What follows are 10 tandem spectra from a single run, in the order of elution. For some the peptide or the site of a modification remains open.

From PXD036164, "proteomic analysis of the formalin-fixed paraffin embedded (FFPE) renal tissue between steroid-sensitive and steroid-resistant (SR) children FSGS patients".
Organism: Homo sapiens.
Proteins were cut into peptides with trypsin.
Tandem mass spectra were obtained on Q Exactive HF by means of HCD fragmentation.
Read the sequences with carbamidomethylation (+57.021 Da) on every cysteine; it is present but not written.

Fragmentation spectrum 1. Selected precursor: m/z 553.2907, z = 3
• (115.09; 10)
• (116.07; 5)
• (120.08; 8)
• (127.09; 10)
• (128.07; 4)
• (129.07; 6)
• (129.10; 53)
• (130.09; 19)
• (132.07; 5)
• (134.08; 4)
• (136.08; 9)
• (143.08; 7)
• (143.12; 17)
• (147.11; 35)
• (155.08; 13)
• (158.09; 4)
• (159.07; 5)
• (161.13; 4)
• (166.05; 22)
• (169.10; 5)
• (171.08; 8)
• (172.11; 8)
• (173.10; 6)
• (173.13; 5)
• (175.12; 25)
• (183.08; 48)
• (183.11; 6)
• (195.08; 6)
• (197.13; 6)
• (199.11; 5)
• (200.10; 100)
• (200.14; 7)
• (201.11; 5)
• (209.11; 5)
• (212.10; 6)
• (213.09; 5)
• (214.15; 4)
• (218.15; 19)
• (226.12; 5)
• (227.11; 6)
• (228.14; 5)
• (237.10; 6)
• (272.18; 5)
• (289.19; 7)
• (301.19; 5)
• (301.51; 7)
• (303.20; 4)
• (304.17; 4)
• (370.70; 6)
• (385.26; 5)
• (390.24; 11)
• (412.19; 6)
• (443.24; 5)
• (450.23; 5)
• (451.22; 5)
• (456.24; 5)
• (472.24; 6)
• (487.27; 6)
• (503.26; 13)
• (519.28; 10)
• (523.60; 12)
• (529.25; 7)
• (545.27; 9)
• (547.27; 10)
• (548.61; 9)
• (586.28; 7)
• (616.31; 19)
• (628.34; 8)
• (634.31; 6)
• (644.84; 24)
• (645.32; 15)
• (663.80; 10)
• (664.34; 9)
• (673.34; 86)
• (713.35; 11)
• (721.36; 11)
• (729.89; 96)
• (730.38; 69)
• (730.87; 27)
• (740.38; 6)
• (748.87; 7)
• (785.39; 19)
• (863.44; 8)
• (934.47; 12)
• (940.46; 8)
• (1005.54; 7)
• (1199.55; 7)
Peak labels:
147.11: y1 +K
218.15: y2 +A
289.19: y3 +A
390.24: y4 +T
519.28: y5 +E
634.31: y6 +D
863.44: y8 +K(me)S
934.47: y9 +A
1005.54: y10 +A
503.26: y10²⁺
616.31: y12²⁺ +PE
644.84: y13²⁺ +G
673.34: y14²⁺ +G
729.89: y15²⁺ +L
200.10: b2 +AQ
129.10: y1-H2O
130.09: y1-NH3
200.14: y2-H2O
664.34: y14-H2O²⁺
721.36: y15-NH3²⁺
785.39: y16-NH3²⁺
183.08: b2-NH3
172.11: a2
547.27: p-H2O³⁺
115.09: internal-AA-CO
127.09: internal-GP-CO
143.08: internal-AA
155.08: internal-GP
212.10: internal-GGP
301.19: internal-AK(me)S
Proposed peptide: AQLGGPEAAK(me)SDETAAK
Estimated probability: 85%
Theoretical neutral mass: 1656.8319 Da
Mass error: +11.1 ppm
Explained intensity: 58%
Source protein: Heat shock protein beta-1 (HSPB1, P04792)
Precursor neutral mass: 1656.850 Da

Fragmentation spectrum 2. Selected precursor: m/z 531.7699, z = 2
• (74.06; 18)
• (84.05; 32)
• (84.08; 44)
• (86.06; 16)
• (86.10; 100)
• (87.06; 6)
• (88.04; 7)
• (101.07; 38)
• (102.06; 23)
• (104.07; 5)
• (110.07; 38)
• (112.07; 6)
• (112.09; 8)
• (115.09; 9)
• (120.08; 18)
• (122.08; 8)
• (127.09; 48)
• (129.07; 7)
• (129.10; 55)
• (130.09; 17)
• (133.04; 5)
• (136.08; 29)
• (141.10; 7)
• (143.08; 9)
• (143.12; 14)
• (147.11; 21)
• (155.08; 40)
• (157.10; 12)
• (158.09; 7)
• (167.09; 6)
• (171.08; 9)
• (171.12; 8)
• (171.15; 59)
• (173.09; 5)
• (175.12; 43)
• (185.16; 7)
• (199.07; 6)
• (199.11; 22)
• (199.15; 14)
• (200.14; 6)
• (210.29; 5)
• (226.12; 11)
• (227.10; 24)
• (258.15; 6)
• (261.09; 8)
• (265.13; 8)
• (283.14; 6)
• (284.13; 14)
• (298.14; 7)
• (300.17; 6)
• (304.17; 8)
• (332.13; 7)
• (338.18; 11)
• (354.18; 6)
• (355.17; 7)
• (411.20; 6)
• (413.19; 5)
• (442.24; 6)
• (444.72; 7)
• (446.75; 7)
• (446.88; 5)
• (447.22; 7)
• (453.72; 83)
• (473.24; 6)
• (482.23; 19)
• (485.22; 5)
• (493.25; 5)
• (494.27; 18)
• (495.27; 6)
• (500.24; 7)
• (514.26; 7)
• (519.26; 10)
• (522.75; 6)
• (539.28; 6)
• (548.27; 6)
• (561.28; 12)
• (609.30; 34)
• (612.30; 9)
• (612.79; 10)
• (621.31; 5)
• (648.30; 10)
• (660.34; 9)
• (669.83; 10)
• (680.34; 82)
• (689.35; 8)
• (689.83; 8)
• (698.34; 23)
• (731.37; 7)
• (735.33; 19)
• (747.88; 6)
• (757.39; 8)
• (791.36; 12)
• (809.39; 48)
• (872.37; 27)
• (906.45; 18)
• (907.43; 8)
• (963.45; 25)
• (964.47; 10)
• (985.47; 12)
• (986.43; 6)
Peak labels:
175.12: y1 +R
338.18: y2 +Y
494.27: y3 +K(fo)
609.30: y4 +D
680.34: y5 +A
809.39: y6 +E
906.45: y7 +P
453.72: y7²⁺
963.45: y8 +G
482.23: y8²⁺
157.10: b2 +VG
158.09: y1-NH3
791.36: y6-H2O
444.72: y7-H2O²⁺
354.18: b7-H2O²⁺
129.10: a2
522.75: p-H2O²⁺
284.13: internal-GPE
298.14: internal-PEA
84.05: immonium E-H2O
88.04: immonium D
102.06: immonium E
136.08: immonium Y
Proposed peptide: VGPEADK(fo)YR
Estimated probability: 90%
Theoretical neutral mass: 1061.5142 Da
Mass error: +10.4 ppm
Explained intensity: 37%
Source protein: Fibrinogen gamma chain (FGG, P02679)
Precursor neutral mass: 1061.525 Da

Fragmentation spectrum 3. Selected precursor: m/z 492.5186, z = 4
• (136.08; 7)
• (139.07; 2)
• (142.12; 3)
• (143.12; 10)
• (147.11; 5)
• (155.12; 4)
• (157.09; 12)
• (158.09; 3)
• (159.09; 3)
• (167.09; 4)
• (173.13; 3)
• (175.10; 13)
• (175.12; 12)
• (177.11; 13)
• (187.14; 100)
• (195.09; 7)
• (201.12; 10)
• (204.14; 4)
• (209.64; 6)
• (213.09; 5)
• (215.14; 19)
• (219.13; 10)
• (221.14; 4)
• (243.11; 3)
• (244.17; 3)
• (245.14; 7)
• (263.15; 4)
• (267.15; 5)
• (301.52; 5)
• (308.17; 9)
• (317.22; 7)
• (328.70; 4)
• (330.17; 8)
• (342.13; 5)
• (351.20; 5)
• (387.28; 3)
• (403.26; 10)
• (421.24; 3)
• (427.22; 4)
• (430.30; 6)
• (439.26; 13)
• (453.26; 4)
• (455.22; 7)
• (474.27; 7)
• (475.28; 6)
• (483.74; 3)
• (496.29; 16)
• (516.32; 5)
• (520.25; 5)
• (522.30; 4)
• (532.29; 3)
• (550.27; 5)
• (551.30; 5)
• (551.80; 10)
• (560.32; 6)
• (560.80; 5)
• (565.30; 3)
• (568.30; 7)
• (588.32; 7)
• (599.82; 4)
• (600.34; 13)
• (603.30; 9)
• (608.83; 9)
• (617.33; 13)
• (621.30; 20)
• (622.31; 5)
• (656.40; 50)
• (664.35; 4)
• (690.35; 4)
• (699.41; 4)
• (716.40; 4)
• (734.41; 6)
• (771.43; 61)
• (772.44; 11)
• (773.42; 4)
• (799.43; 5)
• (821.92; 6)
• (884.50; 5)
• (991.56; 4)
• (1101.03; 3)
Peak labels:
175.12: y1 +R
387.28: y3 +LV
516.32: y4 +E
403.26: y6²⁺ +FK(me)
991.56: y8 +GE
496.29: y8²⁺
560.32: y9²⁺ +Q
617.33: y10²⁺ +N
308.17: b3 +LGH
520.25: b5 +PD
621.30: b6 +T
565.30: b15³⁺
158.09: y1-NH3
551.30: y9-H2O²⁺
551.80: y9-NH3²⁺
608.83: y10-NH3²⁺
773.42: y13-NH3²⁺
821.92: y14-NH3²⁺
603.30: b6-H2O
143.12: a2
330.17: internal-DTL
427.22: internal-PDTL
Proposed peptide: LGHPDTLNQGEFK(me)ELVR
Estimated probability: 80%
Precursor neutral mass: 1966.045 Da

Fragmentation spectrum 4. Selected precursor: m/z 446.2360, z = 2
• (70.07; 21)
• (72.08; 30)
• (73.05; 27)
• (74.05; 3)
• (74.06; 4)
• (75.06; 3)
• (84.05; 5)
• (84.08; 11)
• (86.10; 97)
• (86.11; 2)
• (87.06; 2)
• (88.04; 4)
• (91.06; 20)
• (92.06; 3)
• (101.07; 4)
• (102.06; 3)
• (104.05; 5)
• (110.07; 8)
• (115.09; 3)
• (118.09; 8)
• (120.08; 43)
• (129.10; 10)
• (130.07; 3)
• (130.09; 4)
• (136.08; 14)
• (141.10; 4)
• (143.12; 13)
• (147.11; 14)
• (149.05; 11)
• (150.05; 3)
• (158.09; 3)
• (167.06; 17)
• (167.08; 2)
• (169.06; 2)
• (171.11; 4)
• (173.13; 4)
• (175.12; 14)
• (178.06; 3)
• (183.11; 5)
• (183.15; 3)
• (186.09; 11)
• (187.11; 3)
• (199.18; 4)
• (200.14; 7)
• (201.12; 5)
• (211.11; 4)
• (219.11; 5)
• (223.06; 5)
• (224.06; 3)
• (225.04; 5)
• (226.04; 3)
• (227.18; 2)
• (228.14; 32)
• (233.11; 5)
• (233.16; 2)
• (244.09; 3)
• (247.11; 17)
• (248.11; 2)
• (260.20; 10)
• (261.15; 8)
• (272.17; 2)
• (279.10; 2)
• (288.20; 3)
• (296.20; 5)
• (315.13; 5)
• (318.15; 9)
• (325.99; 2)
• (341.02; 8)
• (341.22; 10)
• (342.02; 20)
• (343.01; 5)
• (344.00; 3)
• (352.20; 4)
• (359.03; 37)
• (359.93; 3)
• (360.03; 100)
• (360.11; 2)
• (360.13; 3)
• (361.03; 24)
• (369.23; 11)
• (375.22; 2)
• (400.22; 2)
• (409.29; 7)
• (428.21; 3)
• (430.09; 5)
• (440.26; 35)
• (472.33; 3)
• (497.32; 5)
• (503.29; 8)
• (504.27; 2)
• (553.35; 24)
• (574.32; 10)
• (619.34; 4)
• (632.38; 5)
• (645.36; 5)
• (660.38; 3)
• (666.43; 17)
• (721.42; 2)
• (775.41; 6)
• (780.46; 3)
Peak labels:
147.11: y1 +K
260.20: y2 +I
375.22: y3 +D
503.29: y5 +GA
574.32: y6 +A
645.36: y7 +A
247.11: b2 +(fo)-AF
318.15: b3 +A
129.10: y1-H2O
130.09: y1-NH3
775.41: y8-NH3
219.11: a2
244.09: internal-GAD
315.13: internal-AGAD
84.08: immonium K-NH3
86.10: immonium L/I
88.04: immonium D
120.08: immonium F
Proposed peptide: (fo)-AFAAGADIK
Estimated probability: 65%
Precursor neutral mass: 890.457 Da

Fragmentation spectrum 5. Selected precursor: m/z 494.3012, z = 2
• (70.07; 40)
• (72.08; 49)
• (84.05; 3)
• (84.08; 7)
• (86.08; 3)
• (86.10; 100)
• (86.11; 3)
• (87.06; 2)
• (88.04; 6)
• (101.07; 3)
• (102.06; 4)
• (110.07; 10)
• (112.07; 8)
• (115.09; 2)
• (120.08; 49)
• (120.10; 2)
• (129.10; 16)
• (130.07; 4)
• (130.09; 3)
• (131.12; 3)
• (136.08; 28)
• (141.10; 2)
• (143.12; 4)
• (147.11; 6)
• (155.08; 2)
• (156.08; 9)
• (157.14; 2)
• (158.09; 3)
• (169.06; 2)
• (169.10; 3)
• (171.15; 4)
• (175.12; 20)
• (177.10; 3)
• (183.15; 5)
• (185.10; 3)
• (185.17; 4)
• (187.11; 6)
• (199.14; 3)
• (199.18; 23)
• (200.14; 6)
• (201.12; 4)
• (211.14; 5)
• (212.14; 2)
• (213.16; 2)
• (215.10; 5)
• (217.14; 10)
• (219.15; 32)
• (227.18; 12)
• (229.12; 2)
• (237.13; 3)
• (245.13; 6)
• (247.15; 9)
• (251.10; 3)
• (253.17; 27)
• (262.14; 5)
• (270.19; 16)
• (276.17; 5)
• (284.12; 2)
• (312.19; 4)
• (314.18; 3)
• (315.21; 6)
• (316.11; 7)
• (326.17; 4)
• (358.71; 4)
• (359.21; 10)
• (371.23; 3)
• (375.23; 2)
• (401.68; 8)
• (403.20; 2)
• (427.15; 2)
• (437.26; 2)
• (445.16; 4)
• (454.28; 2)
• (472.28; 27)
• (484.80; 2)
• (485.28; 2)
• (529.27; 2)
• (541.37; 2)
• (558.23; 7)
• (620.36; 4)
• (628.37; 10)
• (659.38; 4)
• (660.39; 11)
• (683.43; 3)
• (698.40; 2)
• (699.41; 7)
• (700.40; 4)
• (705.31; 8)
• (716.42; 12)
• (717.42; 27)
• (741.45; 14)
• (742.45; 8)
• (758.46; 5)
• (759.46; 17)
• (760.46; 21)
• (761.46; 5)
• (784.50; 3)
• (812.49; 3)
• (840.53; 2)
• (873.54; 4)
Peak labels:
147.11: y1 +K
262.14: y2 +D
375.23: y3 +I
472.28: y4 +P
628.37: y5 +K(fo)
741.45: y6 +I
371.23: y6²⁺
247.15: b2 +FV
129.10: y1-H2O
130.09: y1-NH3
219.15: a2
326.17: internal-PID
70.07: immonium P
72.08: immonium V
84.08: immonium K-NH3
86.10: immonium L/I
88.04: immonium D
120.08: immonium F
Proposed peptide: FVIK(fo)PIDK
Estimated probability: 75%
Precursor neutral mass: 986.588 Da

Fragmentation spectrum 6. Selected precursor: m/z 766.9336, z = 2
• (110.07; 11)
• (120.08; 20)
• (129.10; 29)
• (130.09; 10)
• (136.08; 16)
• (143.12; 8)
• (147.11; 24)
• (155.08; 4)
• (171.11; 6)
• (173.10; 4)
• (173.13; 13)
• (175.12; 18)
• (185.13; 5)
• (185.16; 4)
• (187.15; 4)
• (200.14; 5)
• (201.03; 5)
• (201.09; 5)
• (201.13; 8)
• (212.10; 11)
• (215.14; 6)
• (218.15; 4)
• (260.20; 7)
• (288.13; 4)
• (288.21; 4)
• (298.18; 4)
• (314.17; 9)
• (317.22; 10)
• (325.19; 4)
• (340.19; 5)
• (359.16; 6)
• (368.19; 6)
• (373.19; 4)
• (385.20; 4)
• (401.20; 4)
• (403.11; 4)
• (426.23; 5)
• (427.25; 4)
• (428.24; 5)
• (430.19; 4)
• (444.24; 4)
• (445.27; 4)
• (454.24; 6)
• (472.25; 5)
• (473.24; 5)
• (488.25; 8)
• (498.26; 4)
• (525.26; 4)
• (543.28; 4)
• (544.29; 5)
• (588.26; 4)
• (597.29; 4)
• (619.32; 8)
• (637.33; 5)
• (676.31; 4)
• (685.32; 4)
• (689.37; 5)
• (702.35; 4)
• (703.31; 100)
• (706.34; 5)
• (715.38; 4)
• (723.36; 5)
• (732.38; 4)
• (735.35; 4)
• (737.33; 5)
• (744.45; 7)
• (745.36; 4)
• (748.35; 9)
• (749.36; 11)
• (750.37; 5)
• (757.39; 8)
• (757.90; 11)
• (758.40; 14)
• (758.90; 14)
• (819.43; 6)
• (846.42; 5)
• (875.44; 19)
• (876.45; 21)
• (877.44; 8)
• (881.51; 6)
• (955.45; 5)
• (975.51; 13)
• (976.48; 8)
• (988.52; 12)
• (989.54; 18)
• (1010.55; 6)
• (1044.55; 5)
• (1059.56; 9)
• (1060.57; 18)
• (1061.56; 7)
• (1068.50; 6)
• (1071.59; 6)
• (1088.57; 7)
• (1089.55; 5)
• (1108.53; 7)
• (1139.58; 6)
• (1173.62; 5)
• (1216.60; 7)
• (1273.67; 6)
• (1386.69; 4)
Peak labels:
147.11: y1 +K
260.20: y2 +L
317.22: y3 +G
200.14: b2 +K(me)G
619.32: b6
975.51: b9 +LNE
488.25: b9²⁺
1088.57: b10 +L
1273.67: b12 +QG
637.33: b12²⁺
129.10: y1-H2O
130.09: y1-NH3
715.38: b7-NH3
758.40: p-NH3²⁺
120.08: immonium F
758.90: p-NH3²⁺ iso1
Proposed peptide: K(me)GGSFQLNELQGLK
Estimated probability: 85%
Theoretical neutral mass: 1531.8358 Da
Mass error: +11.0 ppm
Explained intensity: 22%
Source protein: Lactotransferrin (LTF, P02788)
Precursor neutral mass: 1531.853 Da

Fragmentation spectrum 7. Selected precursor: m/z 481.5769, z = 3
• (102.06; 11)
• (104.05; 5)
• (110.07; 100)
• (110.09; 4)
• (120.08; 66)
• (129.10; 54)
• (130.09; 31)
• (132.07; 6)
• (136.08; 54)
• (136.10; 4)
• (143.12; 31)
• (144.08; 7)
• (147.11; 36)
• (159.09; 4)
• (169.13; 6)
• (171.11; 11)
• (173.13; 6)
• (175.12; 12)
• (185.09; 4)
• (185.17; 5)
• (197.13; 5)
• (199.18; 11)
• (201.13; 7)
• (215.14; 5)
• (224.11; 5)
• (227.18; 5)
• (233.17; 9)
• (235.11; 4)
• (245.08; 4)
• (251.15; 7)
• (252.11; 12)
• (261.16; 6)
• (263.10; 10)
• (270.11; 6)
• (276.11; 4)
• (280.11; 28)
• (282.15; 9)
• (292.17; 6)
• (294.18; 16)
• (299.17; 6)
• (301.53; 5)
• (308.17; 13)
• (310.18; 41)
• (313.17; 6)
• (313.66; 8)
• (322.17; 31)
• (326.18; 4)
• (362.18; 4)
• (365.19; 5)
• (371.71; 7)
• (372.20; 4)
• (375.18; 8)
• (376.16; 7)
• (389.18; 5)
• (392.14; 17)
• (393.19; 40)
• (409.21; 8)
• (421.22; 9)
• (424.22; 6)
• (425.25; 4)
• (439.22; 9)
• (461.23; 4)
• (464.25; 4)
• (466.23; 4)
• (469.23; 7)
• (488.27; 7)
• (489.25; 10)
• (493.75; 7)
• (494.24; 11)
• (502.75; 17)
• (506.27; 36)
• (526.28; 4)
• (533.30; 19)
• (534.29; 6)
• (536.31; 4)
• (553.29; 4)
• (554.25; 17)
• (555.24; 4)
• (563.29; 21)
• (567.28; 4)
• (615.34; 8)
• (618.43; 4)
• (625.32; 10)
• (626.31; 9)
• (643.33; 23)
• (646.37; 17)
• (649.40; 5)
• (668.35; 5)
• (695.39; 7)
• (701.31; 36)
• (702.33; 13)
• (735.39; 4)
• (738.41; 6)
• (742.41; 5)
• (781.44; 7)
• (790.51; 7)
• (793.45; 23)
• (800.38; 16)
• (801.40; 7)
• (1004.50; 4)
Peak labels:
147.11: y1 +K
310.18: y2 +Y
439.22: y3 +E
554.25: y4 +D
701.31: y5 +F
800.38: y6 +V
469.23: y7²⁺ +H
280.11: b2 +(fo)-NH
393.19: b3 +L
506.27: b4 +L
643.33: b5 +H
322.17: b5²⁺
742.41: b6 +V
371.71: b6²⁺
1004.50: b8 +FD
502.75: b8²⁺
567.28: b9²⁺ +E
129.10: y1-H2O
130.09: y1-NH3
292.17: y2-H2O
375.18: b3-H2O
376.16: b3-NH3
488.27: b4-H2O
489.25: b4-NH3
625.32: b5-H2O
626.31: b5-NH3
313.17: b5-H2O²⁺
493.75: b8-H2O²⁺
494.24: b8-NH3²⁺
252.11: a2
365.19: a3
615.34: a5
199.18: internal-LL-CO
227.18: internal-LL
245.08: internal-DE
251.15: internal-HL
263.10: internal-FD
102.06: immonium E
110.07: immonium H
120.08: immonium F
136.08: immonium Y
Proposed peptide: (fo)-NHLLHVFDEYK
Estimated probability: 85%
Theoretical neutral mass: 1441.6990 Da
Mass error: +6.8 ppm
Explained intensity: 64%
Source protein: Annexin A4 (ANXA4, P09525)
Precursor neutral mass: 1441.709 Da

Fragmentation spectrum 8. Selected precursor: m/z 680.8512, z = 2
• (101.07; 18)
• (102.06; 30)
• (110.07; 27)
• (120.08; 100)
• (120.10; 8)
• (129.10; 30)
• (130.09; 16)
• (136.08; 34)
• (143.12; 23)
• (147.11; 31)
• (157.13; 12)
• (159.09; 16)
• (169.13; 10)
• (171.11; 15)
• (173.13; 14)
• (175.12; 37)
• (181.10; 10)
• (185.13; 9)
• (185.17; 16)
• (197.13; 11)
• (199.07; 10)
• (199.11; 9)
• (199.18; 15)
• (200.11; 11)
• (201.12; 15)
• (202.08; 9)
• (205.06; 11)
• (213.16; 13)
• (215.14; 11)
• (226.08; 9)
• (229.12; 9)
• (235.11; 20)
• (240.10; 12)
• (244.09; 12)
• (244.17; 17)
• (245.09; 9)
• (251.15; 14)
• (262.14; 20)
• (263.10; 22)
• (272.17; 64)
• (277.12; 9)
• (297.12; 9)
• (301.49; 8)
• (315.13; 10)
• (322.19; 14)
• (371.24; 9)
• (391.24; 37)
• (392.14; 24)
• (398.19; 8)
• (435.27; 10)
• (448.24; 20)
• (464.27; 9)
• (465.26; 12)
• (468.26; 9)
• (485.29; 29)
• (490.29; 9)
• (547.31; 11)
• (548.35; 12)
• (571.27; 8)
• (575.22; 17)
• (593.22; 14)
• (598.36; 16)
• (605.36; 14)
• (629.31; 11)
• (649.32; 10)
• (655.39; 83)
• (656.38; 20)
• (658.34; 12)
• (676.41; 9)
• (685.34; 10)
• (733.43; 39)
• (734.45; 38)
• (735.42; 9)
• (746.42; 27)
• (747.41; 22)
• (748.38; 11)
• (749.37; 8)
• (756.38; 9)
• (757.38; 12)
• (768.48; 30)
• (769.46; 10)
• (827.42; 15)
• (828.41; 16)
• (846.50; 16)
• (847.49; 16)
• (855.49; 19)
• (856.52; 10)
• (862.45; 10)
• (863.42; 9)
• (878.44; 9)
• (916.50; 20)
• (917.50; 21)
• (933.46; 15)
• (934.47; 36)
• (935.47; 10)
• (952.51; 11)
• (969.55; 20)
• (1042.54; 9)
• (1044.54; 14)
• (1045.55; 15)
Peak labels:
175.12: y1 +R
272.17: y2 +P
371.24: y3 +V
485.29: y4 +N
598.36: y5 +I
655.39: y6 +G
768.48: y7 +L
855.49: y8 +S
969.55: y9 +N
263.10: b2 +(fo)-SF
392.14: b3 +E
593.22: b5 +NS
468.26: y4-NH3
952.51: y9-NH3
245.09: b2-H2O
575.22: b5-H2O
235.11: a2
102.06: immonium E
120.08: immonium F
Proposed peptide: (fo)-SFENSLGINVPR
Estimated probability: 90%
Theoretical neutral mass: 1359.6783 Da
Mass error: +7.0 ppm
Explained intensity: 32%
Source protein: UTP--glucose-1-phosphate uridylyltransferase (UGP2, Q16851)
Precursor neutral mass: 1359.688 Da

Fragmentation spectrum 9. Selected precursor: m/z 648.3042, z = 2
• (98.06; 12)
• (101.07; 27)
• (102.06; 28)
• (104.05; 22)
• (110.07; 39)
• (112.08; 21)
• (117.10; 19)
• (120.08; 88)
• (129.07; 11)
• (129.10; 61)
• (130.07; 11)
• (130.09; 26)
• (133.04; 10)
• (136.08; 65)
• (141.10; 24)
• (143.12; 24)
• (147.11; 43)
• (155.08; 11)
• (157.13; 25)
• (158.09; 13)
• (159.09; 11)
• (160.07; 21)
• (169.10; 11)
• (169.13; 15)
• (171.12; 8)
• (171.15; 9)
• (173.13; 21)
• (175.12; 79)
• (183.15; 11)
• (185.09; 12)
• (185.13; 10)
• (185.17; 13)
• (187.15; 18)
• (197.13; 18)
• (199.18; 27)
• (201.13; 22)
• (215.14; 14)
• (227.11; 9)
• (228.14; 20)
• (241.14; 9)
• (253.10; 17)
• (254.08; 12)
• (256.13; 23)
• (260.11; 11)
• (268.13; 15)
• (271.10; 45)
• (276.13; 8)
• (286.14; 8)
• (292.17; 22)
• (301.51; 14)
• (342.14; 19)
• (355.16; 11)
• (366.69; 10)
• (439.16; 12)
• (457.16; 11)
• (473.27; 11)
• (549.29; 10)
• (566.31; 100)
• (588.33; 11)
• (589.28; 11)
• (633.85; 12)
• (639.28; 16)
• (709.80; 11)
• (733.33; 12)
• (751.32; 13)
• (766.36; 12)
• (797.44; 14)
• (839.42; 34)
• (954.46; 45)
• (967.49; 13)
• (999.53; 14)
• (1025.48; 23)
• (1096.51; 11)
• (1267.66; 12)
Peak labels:
175.12: y1 +R
566.31: y4 +PFF
839.42: y6 +CI
954.46: y7 +D
1025.48: y8 +A
271.10: b2 +(fo)-NQ
342.14: b3 +A
457.16: b4 +D
158.09: y1-NH3
549.29: y4-NH3
253.10: b2-H2O
254.08: b2-NH3
439.16: b4-H2O
639.28: p-H2O²⁺
101.07: immonium Q
120.08: immonium F
133.04: immonium C(cam)
Proposed peptide: (fo)-NQADCIPFFR
Estimated probability: 85%
Theoretical neutral mass: 1294.5765 Da
Mass error: +13.4 ppm
Explained intensity: 36%
Source protein: Myeloperoxidase (MPO, P05164)
Precursor neutral mass: 1294.594 Da

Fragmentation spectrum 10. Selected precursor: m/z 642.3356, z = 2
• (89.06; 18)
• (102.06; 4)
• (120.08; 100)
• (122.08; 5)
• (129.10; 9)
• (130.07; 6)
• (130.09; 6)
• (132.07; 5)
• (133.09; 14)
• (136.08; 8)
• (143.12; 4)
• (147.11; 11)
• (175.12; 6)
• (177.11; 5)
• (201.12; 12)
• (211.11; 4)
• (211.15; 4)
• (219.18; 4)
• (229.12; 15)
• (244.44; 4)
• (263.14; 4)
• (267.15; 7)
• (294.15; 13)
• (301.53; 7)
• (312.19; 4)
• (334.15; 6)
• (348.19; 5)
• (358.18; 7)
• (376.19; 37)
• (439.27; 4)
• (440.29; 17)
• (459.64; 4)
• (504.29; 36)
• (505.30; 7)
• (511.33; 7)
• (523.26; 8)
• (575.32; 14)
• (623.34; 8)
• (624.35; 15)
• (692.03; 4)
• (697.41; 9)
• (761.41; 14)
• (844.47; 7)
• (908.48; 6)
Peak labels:
147.11: y1 +K
294.15: y2 +M(ox)
504.29: y4 +PI
575.32: y5 +A
761.41: y6 +W
908.48: y7 +F
229.12: b2 +(fo)-TV
376.19: b3 +F
523.26: b4 +F
129.10: y1-H2O
130.09: y1-NH3
440.29: y4-CH4SO
511.33: y5-CH4SO
697.41: y6-CH4SO
844.47: y7-CH4SO
211.11: b2-H2O
358.18: b3-H2O
102.06: a1
201.12: a2
348.19: a3
211.15: internal-PI
120.08: immonium F
Proposed peptide: (fo)-TVFFWAPIM(ox)K
Estimated probability: 85%
Theoretical neutral mass: 1282.6420 Da
Mass error: +11.4 ppm
Explained intensity: 70%
Source protein: Mitochondrial pyruvate carrier 2 (MPC2, O95563)
Precursor neutral mass: 1282.657 Da